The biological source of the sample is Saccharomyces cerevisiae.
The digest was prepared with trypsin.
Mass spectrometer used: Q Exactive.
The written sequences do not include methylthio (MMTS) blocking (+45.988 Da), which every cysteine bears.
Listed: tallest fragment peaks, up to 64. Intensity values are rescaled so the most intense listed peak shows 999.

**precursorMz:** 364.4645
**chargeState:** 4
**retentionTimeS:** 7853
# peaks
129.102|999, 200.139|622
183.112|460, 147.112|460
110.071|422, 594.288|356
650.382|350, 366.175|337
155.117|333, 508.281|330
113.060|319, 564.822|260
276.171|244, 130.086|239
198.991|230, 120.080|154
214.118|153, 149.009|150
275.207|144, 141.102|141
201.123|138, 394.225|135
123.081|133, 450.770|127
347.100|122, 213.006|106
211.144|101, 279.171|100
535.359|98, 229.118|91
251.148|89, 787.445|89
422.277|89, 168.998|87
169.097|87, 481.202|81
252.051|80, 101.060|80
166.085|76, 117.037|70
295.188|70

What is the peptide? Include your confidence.
- VNIIDLHDIFKK	99%

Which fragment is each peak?
mz,ion
110.071,imm H
120.080,imm F
129.102,y1-H2O
130.086,y1-NH3
147.112,y1
214.118,b2
275.207,y2
366.175,int. DLH
394.225,y6++
422.277,y3
450.770,y7++
481.202,int. DLHD
508.281,y8++
535.359,y4
564.822,y9++
650.382,y5
787.445,y6

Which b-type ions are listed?
b2.

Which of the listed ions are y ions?
y1, y2, y3, y4, y5, y6, y7, y8 and y9.

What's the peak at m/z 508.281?
m/z: 508.281 | Ion: y8++ | Description: the last 8 residues (DLHDIFKK), charge 2+

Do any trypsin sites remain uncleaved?
The sequence shows 1: after K11.